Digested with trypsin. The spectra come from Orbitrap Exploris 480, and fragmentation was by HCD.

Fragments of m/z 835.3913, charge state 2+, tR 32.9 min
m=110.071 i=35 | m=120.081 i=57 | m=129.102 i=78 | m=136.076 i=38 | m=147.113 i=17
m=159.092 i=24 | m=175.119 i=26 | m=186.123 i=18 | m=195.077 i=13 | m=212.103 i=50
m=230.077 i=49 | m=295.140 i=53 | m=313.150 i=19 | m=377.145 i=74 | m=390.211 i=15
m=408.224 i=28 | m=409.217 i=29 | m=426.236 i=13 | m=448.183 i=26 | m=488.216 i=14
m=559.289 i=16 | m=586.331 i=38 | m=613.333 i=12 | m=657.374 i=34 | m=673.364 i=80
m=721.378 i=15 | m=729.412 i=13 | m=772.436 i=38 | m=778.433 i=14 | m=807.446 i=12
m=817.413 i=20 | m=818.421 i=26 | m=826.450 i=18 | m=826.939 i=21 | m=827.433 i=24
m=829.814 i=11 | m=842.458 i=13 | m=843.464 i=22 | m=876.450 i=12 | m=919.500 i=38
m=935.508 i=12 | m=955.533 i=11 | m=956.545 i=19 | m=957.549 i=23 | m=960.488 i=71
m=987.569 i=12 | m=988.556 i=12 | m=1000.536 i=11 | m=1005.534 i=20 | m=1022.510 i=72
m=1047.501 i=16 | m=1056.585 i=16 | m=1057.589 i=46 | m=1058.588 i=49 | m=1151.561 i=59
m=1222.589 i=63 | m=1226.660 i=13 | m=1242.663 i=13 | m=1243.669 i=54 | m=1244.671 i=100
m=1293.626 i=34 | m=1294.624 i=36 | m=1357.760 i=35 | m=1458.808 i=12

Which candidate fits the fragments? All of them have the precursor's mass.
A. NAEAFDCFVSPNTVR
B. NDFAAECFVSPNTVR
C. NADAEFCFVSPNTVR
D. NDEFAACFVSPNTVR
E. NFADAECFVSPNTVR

The peptide is NDFAAECFVSPNTVR (B). Number of matched b and y ions: 6 for A, 12 for B, 6 for C, 7 for D and 9 for E.

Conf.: 0.99
Fragment annotation:
mz,ion
175.12,y1 +R
586.33,y5
673.36,y6 +S
772.44,y7 +V
919.50,y8 +F
1022.51,y9 +C
1151.56,y10 +E
1222.59,y11 +A
1293.63,y12 +A
230.08,b2 +ND
377.15,b3 +F
448.18,b4 +A
120.08,immonium F
1294.62,y12 M+1
Further peaks fit a co-eluting peptide: NPTLWTLNAPHLYK/2 at m/z 834.45, with y1 147.11, b2 212.10, b3 313.15, b4 426.24, y5 657.37, b7 826.45, y7 842.46, y8 955.53, y9 1056.59, y10 1242.66